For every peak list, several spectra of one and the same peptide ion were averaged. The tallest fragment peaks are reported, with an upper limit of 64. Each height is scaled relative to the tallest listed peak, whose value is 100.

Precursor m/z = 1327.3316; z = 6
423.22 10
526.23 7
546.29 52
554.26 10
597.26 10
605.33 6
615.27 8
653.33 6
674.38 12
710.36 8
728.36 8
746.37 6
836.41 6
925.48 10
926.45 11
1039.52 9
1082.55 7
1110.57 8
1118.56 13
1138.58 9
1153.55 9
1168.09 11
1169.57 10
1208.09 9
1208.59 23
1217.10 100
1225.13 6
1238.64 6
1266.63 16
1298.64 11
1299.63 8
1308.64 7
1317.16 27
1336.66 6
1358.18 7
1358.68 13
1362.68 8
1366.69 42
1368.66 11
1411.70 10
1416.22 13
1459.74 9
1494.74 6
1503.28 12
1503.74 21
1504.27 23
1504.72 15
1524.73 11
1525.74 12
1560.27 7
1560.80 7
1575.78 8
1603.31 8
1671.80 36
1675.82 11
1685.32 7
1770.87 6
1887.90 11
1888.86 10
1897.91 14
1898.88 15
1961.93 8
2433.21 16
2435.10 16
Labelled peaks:
423.22 → internal-PEPV
546.29 → y5
554.26 → internal-KDYF
615.27 → b8-18
674.38 → y6
728.36 → b9-18
746.37 → b9
836.41 → b17^2
925.48 → y8
1118.56 → b13
1138.58 → y10
1208.09 → y22-18^2
1208.59 → y22-17^2
1217.10 → y22^2
1266.63 → y23^2
1298.64 → y11
1299.63 → y11+i
1308.64 → y24-17^2
1317.16 → y24^2
1358.18 → y25-17^2
1358.68 → y25-17^2+i
1366.69 → y25^2
1411.70 → y12
1416.22 → y26^2
1459.74 → y27^2
1494.74 → y28-17^2
1503.28 → y28^2
1524.73 → b16
1525.74 → b16+i
1603.31 → y30^2
1671.80 → b17
1675.82 → y14
1887.90 → y16-17
1897.91 → b19
1961.93 → y17
2433.21 → y22
ID: STSGGTAALGCLVKDYFPEPVTVSWNSGALTSGVHTFPAVLQSSGLYSLSSVVTVPSSSLGTQTYIC(cam)NVNHKPSNTK (90%)
Molecular formula: C351H550N92O115S2
Monoisotopic mass: 7957.9459 Da
Share of listed intensity explained: 68%
Backbone bonds with an ion: 21 of 76
Residues the ladder does not order: S1-L9, G10-V13, K14-Y16, P18-E19, P20-Y47, S48-L49, P56-L60, G61-Q63, T64-Y65, N68-V69, N70-H71, P73-K77

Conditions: The peptide ions were fragmented by HCD.